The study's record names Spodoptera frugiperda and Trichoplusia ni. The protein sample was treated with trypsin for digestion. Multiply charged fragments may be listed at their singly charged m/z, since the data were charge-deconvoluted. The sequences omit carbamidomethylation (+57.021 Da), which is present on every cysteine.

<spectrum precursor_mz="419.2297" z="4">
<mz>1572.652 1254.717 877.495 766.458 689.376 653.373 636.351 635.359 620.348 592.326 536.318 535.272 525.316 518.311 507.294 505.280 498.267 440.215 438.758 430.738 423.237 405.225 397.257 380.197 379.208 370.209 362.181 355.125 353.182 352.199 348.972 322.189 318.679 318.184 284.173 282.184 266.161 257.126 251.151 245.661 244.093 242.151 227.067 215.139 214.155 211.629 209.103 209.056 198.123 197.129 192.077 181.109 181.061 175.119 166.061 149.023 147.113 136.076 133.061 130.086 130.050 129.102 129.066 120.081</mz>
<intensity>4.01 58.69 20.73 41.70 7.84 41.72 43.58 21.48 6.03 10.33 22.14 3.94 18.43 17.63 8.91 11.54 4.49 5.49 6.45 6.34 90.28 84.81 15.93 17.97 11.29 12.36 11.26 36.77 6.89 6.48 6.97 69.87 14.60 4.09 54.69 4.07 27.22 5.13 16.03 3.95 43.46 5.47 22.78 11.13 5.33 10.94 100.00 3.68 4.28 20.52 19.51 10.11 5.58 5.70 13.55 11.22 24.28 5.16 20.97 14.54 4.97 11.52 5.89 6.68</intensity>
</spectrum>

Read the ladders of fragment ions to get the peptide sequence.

From precursor m/z 419.2297 and charge 4+, the neutral mass comes to 1672.890 Da.

Beginning at water plus a proton (19.018), read the y ions from the C-terminus:
y1 147.113: +128.095 = K
y2 284.173: +137.060 = H
y3 397.257: +113.084 = L/I
y4 525.316: +128.059 = Q
y5 653.373: +128.057 = Q
y6 766.458: +113.085 = L/I
Subtracting the last y ion from MH+: 907.44 = a gap, not read here

Starting from a proton (1.007), the b series reads from the N-terminus:
b2 209.103: +208.096 = maybe A + H; order not shown
b3 322.189: +113.086 = L/I
b4 423.237: +101.048 = T
b5 536.318: +113.081 = L/I

Joining the ladders at b 536.318 and y 766.458: 372.13 = a gap, not read here

The steps fix <208.096>LTL<372.13>LQQLHK, where a mass stands for residues that they leave open. Read L as L or I.

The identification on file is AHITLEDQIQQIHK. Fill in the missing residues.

208.096 Da is AH, whose residues add up to 208.096.
372.13 Da is EDQ, whose residues add up to 372.128.
The peptide's calculated mass is 1672.890 Da.

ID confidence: 0.99
Fragment ions:
y1 147.113
y2 284.173
y3 397.257
y4 525.316
y5 653.373
y6 766.458
y8²⁺ 505.280
y9³⁺ 380.197
b2 209.103
b3 322.189
b4 423.237
b5 536.318
y1-H2O 129.102
y1-NH3 130.086
y2-H2O 266.161
y5-NH3 636.351
y5-NH3²⁺ 318.679
y7-NH3 877.495
b4-H2O 405.225
b5-H2O 518.311
a2 181.109
internal IT-H2O 197.129
internal QI-CO 214.155
internal IT 215.139
internal QI 242.151
internal DQ 244.093
internal HI 251.151
internal QQ 257.126
internal HIT 352.199
internal QIQ 370.209
internal QIH 379.208
internal QIQQ 498.267